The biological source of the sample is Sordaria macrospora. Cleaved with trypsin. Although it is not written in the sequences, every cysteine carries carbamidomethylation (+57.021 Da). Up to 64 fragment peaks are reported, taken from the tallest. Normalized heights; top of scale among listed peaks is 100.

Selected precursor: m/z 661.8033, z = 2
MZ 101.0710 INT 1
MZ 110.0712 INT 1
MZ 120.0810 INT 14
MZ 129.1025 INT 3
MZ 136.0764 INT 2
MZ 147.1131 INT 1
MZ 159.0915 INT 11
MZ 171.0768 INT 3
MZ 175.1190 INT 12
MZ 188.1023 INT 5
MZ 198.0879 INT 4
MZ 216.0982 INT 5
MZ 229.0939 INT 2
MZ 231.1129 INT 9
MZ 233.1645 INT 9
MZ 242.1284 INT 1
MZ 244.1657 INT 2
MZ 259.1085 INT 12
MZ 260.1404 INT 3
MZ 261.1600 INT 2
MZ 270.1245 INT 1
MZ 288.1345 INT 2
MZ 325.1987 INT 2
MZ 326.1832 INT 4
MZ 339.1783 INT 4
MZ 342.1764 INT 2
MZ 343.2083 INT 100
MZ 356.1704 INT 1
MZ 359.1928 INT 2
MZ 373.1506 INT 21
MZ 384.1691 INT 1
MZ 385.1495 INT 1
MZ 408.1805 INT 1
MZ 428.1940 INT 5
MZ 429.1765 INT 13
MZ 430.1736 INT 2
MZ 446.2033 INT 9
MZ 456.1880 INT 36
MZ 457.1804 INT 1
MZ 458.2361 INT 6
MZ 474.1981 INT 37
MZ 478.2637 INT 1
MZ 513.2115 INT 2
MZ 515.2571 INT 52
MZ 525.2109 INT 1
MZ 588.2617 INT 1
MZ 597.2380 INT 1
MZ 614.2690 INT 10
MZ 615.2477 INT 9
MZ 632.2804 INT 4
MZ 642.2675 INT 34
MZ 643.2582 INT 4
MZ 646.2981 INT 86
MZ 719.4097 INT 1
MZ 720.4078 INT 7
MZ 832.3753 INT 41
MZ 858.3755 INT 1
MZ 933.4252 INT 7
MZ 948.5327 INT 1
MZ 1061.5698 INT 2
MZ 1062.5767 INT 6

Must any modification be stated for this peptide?
No, none to report.

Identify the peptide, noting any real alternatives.
QFNTWMGDPAR (very high, 99%)

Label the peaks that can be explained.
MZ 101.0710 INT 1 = a(1)
MZ 110.0712 INT 1 = ?
MZ 120.0810 INT 14 = immonium F
MZ 129.1025 INT 3 = ?
MZ 136.0764 INT 2 = ?
MZ 147.1131 INT 1 = ?
MZ 159.0915 INT 11 = immonium W
MZ 171.0768 INT 3 = ?
MZ 175.1190 INT 12 = y(1)
MZ 188.1023 INT 5 = internal NT-CO
MZ 198.0879 INT 4 = internal NT-H2O
MZ 216.0982 INT 5 = internal NT
MZ 229.0939 INT 2 = ?
MZ 231.1129 INT 9 = ?
MZ 233.1645 INT 9 = ?
MZ 242.1284 INT 1 = ?
MZ 244.1657 INT 2 = ?
MZ 259.1085 INT 12 = b(2)-NH3
MZ 260.1404 INT 3 = internal TW-CO
MZ 261.1600 INT 2 = ?
MZ 270.1245 INT 1 = internal TW-H2O
MZ 288.1345 INT 2 = internal TW
MZ 325.1987 INT 2 = y(3)-H2O
MZ 326.1832 INT 4 = y(3)-NH3
MZ 339.1783 INT 4 = ?
MZ 342.1764 INT 2 = ?
MZ 343.2083 INT 100 = y(3)
MZ 356.1704 INT 1 = ?
MZ 359.1928 INT 2 = ?
MZ 373.1506 INT 21 = b(3)-NH3
MZ 384.1691 INT 1 = ?
MZ 385.1495 INT 1 = ?
MZ 408.1805 INT 1 = y(7)-NH3++
MZ 428.1940 INT 5 = ?
MZ 429.1765 INT 13 = ?
MZ 430.1736 INT 2 = ?
MZ 446.2033 INT 9 = ?
MZ 456.1880 INT 36 = ?
MZ 457.1804 INT 1 = ?
MZ 458.2361 INT 6 = y(4)
MZ 474.1981 INT 37 = b(4)-NH3
MZ 478.2637 INT 1 = ?
MZ 513.2115 INT 2 = ?
MZ 515.2571 INT 52 = y(5)
MZ 525.2109 INT 1 = ?
MZ 588.2617 INT 1 = ?
MZ 597.2380 INT 1 = ?
MZ 614.2690 INT 10 = ?
MZ 615.2477 INT 9 = ?
MZ 632.2804 INT 4 = ?
MZ 642.2675 INT 34 = ?
MZ 643.2582 INT 4 = ?
MZ 646.2981 INT 86 = y(6)
MZ 719.4097 INT 1 = ?
MZ 720.4078 INT 7 = ?
MZ 832.3753 INT 41 = y(7)
MZ 858.3755 INT 1 = ?
MZ 933.4252 INT 7 = y(8)
MZ 948.5327 INT 1 = ?
MZ 1061.5698 INT 2 = ?
MZ 1062.5767 INT 6 = ?